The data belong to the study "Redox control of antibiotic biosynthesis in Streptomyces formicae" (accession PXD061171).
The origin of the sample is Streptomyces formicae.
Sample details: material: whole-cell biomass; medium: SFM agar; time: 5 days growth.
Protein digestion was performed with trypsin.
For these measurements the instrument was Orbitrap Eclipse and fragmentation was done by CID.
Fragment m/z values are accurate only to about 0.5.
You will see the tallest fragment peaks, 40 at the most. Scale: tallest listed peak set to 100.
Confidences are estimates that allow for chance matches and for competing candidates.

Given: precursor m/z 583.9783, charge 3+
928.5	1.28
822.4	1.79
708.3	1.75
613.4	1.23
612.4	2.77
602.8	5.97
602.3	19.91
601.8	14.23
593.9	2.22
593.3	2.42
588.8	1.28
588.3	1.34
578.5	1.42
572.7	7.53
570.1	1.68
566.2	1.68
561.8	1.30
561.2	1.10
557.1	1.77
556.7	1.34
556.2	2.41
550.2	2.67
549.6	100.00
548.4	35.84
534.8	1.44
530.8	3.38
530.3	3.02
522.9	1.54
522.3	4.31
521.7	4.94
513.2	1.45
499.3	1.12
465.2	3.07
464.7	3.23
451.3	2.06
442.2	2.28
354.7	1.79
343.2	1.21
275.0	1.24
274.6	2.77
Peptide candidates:
- (+304.21)-HGIGGSDNC(+57.02)PK(+304.21) (99%)
Modifications: a TMTpro tag on the N-terminus, carbamidomethylation on C9 and a TMTpro tag on K11
Elemental formula: C61[13C]14H122N18[15N]4O23S
Theoretical neutral mass: 1748.9125 Da
Error: +0.3 ppm
Intensity explained: 29%
Cleavages seen: 6 of 10
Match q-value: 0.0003
Source protein: Large membrane protein (KY5_2145, A0A291Q6P5)
Protein positions: 182-192
Organism: Streptomyces formicae
Order not fixed by the main ion series: G2-I3, G4-D7
Peak identities: 274.6 -> y2^2, 442.2 -> b1, 451.3 -> y1, 464.7 -> b7^2, 521.7 -> b8^2, 530.3 -> y2-18, 548.4 -> y2, 601.8 -> b9^2, 612.4 -> b3, 613.4 -> b3 iso1, 928.5 -> b7